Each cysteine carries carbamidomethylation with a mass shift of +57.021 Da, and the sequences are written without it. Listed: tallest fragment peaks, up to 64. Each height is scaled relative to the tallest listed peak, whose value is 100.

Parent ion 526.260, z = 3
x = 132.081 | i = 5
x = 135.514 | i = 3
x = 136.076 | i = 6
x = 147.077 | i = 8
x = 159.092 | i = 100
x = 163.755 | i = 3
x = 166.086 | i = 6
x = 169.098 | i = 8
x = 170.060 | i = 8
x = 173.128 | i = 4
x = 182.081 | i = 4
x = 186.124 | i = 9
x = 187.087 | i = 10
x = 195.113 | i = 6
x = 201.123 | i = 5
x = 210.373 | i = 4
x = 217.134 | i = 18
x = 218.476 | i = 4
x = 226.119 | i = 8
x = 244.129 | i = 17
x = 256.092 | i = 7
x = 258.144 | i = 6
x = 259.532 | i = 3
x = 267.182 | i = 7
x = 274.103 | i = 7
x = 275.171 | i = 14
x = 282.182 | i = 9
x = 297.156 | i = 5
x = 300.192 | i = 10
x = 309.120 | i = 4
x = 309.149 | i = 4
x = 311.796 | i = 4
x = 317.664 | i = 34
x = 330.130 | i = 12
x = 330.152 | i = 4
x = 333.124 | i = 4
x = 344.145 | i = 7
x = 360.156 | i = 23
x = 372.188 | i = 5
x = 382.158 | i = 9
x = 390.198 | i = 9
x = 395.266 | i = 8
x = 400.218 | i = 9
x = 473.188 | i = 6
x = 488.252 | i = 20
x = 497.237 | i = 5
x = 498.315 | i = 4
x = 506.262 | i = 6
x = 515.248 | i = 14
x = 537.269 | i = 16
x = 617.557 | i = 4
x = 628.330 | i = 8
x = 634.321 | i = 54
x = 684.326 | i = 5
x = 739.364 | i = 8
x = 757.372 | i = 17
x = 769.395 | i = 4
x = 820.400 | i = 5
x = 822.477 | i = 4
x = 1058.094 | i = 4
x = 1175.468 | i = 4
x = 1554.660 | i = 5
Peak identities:
147.077  y1
275.171  y2
390.198  y3
537.269  y4
634.321  y5
317.664  y5++
820.400  y6
186.124  b2
400.218  b4
515.248  b5
628.330  b6
757.372  b7
258.144  y2-NH3
372.188  y3-H2O
187.087  y3-NH3++
309.149  y5-NH3++
169.098  b2-NH3
267.182  b3-H2O
497.237  b5-H2O
739.364  b7-H2O
244.129  int(DK)
330.130  int(VDD)
344.145  int(DDI)
360.156  int(PFD)
473.188  int(DDIE)
488.252  int(PFDK)
159.092  immonium W
Proposed sequence: GKVDDIEWPFDKQ
Confidence in the match: confident
Modifications: none; Explained intensity: 68%; Backbone bonds with an ion: 10 of 12; Protein match: RRM domain-containing protein (sqd-1, Q4W5P0); Residues: 134-146; Organism: Caenorhabditis elegans; Measured neutral mass: 1575.758 Da; Residues the ladder does not order: G1-K2, V3-D4

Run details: Biological source: Caenorhabditis elegans. The proteins had been digested by chymotrypsin.